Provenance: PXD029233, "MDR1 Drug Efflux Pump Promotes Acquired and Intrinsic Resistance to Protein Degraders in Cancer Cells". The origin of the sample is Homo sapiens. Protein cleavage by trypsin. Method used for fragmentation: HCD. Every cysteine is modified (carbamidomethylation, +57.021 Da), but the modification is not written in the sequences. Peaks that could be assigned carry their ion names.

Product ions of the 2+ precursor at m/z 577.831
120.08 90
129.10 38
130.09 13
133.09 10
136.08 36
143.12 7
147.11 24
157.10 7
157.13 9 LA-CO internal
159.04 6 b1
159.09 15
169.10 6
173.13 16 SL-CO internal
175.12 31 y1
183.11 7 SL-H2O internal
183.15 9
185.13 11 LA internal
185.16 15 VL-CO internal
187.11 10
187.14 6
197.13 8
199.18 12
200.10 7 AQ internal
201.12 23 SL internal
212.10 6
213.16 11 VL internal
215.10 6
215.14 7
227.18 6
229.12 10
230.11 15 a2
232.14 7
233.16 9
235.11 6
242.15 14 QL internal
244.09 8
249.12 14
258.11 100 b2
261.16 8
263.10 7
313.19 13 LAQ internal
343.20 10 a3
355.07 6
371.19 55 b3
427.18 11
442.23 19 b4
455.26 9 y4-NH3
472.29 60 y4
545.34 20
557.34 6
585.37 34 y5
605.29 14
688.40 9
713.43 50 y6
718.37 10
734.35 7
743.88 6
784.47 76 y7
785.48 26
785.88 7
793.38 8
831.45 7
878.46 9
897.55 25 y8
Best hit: [+43.0058]-DVLAQLPSLR [fairly confident, 90%]
Modified residues: carbamylation on the N-terminus
Formula: C50H87N15O16
Monoisotopic mass: 1153.6455 Da
Protein: Trophoblast glycoprotein (TPBG, Q13641)
Measured neutral mass: 1153.647 Da